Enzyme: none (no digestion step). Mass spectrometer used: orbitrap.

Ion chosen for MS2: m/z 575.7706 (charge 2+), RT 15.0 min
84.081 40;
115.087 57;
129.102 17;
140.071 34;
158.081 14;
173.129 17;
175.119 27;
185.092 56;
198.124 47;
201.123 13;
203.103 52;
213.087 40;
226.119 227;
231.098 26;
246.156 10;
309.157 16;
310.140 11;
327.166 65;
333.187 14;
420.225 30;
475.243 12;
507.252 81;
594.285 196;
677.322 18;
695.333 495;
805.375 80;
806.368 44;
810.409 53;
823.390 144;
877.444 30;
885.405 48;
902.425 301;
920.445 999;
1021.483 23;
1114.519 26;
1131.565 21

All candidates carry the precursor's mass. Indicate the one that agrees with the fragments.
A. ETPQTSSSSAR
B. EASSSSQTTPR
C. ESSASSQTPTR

The answer is A.

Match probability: 99%
Peak assignments: 920.445 = y9 | 695.333 = y7 | 902.425 = y9-H2O | 226.119 = int PQ | 594.285 = y6 | 823.390 = y8 | 507.252 = y5 | 805.375 = y8-H2O | 327.166 = int TPQ | 203.103 = a2 | 198.124 = int PQ-CO | 806.368 = y8-NH3 | 213.087 = b2-H2O | 420.225 = y4 | 175.119 = y1 | 231.098 = b2 | 1021.483 = y10 | 677.322 = y7-H2O | 309.157 = int TPQ-H2O | 333.187 = y3 | 310.140 = b3-H2O | 246.156 = y2